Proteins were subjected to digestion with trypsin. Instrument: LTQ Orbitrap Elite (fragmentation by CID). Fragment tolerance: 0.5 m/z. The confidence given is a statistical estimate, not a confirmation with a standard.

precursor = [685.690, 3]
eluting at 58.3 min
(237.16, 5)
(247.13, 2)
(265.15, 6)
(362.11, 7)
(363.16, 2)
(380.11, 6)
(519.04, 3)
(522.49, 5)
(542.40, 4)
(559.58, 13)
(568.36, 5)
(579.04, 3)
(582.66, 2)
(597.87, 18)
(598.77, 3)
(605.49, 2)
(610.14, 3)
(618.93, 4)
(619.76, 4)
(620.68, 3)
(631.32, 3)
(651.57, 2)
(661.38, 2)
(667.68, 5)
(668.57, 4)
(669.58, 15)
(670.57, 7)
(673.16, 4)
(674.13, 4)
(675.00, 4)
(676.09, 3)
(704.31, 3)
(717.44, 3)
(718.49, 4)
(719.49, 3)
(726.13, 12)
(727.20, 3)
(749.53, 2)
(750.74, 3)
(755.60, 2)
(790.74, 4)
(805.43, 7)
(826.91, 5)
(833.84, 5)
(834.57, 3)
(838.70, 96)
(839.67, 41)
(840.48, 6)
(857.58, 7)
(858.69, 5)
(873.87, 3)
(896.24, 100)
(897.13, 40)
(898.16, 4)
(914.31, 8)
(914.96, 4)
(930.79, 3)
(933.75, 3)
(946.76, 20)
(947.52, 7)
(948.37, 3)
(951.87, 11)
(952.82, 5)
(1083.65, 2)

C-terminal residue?
Lysine, symbol K.

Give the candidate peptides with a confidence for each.
1. YTDPQLTTVRYPIASMAK [99%]

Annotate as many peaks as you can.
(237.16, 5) [a2]
(247.13, 2) [b2-H2O]
(265.15, 6) [b2]
(362.11, 7) [b3-H2O]
(363.16, 2) [b3-H2O 13C]
(380.11, 6) [b3]
(519.04, 3) [unassigned]
(522.49, 5) [unassigned]
(542.40, 4) [unassigned]
(559.58, 13) [y15^3+ or y10-H2O^2+]
(568.36, 5) [y10^2+]
(579.04, 3) [unassigned]
(582.66, 2) [unassigned]
(597.87, 18) [y16^3+]
(598.77, 3) [unassigned]
(605.49, 2) [unassigned]
(610.14, 3) [unassigned]
(618.93, 4) [y11^2+]
(619.76, 4) [unassigned]
(620.68, 3) [unassigned]
(631.32, 3) [unassigned]
(651.57, 2) [unassigned]
(661.38, 2) [unassigned]
(667.68, 5) [unassigned]
(668.57, 4) [unassigned]
(669.58, 15) [y12^2+]
(670.57, 7) [unassigned]
(673.16, 4) [unassigned]
(674.13, 4) [unassigned]
(675.00, 4) [unassigned]
(676.09, 3) [unassigned]
(704.31, 3) [unassigned]
(717.44, 3) [y7]
(718.49, 4) [unassigned]
(719.49, 3) [unassigned]
(726.13, 12) [y13^2+]
(727.20, 3) [unassigned]
(749.53, 2) [unassigned]
(750.74, 3) [unassigned]
(755.60, 2) [unassigned]
(790.74, 4) [unassigned]
(805.43, 7) [unassigned]
(826.91, 5) [unassigned]
(833.84, 5) [unassigned]
(834.57, 3) [unassigned]
(838.70, 96) [y15^2+]
(839.67, 41) [unassigned]
(840.48, 6) [unassigned]
(857.58, 7) [unassigned]
(858.69, 5) [unassigned]
(873.87, 3) [unassigned]
(896.24, 100) [y16^2+]
(897.13, 40) [unassigned]
(898.16, 4) [unassigned]
(914.31, 8) [unassigned]
(914.96, 4) [unassigned]
(930.79, 3) [unassigned]
(933.75, 3) [unassigned]
(946.76, 20) [y17^2+]
(947.52, 7) [unassigned]
(948.37, 3) [unassigned]
(951.87, 11) [unassigned]
(952.82, 5) [unassigned]
(1083.65, 2) [unassigned]